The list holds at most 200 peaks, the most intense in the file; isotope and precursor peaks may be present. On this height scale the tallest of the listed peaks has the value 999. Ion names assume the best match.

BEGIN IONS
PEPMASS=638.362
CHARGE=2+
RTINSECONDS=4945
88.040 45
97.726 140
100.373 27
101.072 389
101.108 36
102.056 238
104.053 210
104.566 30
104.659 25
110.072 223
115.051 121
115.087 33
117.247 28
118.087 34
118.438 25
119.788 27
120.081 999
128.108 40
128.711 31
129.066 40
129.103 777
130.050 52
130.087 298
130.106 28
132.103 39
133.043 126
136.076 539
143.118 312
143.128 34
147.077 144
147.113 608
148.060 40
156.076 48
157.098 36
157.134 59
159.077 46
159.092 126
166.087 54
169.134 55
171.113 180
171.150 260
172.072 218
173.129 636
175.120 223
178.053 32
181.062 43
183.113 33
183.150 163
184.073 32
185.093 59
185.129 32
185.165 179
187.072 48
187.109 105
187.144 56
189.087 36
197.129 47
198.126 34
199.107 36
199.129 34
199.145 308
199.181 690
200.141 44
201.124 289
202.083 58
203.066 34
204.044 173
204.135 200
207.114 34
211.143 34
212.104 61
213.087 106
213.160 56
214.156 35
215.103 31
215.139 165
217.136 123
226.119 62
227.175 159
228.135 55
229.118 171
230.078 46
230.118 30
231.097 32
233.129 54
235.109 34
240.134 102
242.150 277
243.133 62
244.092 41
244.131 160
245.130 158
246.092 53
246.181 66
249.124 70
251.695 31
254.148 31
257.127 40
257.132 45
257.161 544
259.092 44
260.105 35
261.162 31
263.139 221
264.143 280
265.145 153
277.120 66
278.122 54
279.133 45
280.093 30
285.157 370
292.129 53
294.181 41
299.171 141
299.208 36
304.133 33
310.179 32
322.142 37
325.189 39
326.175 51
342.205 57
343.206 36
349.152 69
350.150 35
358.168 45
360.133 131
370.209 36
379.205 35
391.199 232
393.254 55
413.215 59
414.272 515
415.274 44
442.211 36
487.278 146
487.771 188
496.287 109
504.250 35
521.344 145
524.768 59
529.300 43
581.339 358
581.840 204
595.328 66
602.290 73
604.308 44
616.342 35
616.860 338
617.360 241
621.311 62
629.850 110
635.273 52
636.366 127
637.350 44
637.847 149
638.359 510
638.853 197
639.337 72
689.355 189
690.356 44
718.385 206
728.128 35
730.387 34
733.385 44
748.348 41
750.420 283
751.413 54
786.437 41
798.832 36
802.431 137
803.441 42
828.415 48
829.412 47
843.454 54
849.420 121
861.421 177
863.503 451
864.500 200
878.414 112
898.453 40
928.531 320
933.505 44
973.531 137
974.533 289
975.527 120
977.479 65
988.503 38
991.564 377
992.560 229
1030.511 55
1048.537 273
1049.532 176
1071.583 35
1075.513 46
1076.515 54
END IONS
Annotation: 147.11 -> y1 | 246.18 -> y2 | 393.25 -> y3 | 521.34 -> y4 | 636.37 -> y5 | 750.42 -> y6 | 863.50 -> y7 | 991.56 -> y8 | 496.29 -> y8 2+ | 581.34 -> y10 2+ | 115.05 -> b1 | 172.07 -> b2 | 285.16 -> b3 | 413.22 -> b4 | 129.10 -> y1-H2O | 130.09 -> y1-NH3 | 310.18 -> y5-NH3 2+ | 733.39 -> y6-NH3 | 974.53 -> y8-NH3 | 487.28 -> y8-H2O 2+ | 487.77 -> y8-NH3 2+ | 257.16 -> a3 | 629.85 -> prec-NH3 2+ | 638.36 -> prec 2+ | 299.17 -> int(GIQ) | 391.20 -> int(DKF) | 88.04 -> imm. D | 101.07 -> imm. Q | 101.11 -> imm. K | 120.08 -> imm. F | 130.11 -> y1-H2O iso1 | 581.84 -> y10 2+ iso1 | 864.50 -> y7 iso1 | 992.56 -> y8 iso1
Leading candidate: [+43.0058]-AGIQLNDKFVK (prob. 90%)
Modifications: carbamylation on the N-terminus
Bonds covered: 10 of 10
From protein: Glyceraldehyde-3-phosphate dehydrogenase (NEMVEDRAFT_v1g243086, A7S5Y2)
Precursor neutral mass: 1274.709 Da

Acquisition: Species: Nematostella vectensis. Experimental condition: material: whole polyps (3 females pooled); strain: North Carolina population; treatment: control (20 °C, normal conditions). Proteins were digested with trypsin. Data were collected with HCD fragmentation on Q Exactive.